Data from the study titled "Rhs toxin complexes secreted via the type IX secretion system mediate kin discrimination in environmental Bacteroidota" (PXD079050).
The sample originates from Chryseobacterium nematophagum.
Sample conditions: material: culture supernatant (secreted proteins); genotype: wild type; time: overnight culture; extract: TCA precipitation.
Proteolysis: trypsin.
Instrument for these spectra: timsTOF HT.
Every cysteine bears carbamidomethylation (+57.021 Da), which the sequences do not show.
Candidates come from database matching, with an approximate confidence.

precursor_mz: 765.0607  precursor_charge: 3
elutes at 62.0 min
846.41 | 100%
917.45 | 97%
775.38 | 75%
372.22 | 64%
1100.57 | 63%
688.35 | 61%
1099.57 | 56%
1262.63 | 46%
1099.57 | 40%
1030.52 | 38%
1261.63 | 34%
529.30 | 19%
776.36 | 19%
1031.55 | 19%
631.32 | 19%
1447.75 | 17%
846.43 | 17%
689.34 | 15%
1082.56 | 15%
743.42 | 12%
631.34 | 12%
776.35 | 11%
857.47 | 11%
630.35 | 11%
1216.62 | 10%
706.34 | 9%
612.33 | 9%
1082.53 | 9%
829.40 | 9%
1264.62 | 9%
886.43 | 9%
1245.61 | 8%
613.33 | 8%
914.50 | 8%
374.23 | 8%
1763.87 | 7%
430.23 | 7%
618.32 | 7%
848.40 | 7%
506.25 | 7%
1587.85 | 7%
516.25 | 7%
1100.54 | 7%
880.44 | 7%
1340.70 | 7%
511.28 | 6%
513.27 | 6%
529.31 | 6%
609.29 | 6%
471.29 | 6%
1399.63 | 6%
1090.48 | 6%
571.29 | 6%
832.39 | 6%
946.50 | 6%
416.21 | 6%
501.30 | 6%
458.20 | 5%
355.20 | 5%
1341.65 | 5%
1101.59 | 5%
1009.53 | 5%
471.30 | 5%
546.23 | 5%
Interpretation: ITSQVTLNGNAYIAASGCVPQK with an M+1 precursor
ID confidence: 0.85
Close rivals: anything else (confidence 0.15)
Theoretical neutral mass: 2291.1580 Da; Bond coverage: 16 of 21; Order taken from the database: I1-Q4, P20-K22
Annotated peaks: 846.41 -> y8, 917.45 -> y9, 775.38 -> y7, 372.22 -> y3, 1100.57 -> b11 iso1, 688.35 -> y6, 1262.63 -> b12, 1099.57 -> b11, 1030.52 -> y10, 529.30 -> b5, 631.32 -> y5, 1082.56 -> b11-NH3, 743.42 -> b7, 857.47 -> b8, 630.35 -> b6, 612.33 -> b6-H2O, 829.40 -> y8-NH3, 1264.62 -> y12, 1245.61 -> b12-NH3, 613.33 -> b6-NH3, 914.50 -> b9, 1763.87 -> y17, 430.23 -> b4, 511.28 -> b5-H2O, 471.29 -> y4, 416.21 -> int TSQV, 501.30 -> a5, 355.20 -> y3-NH3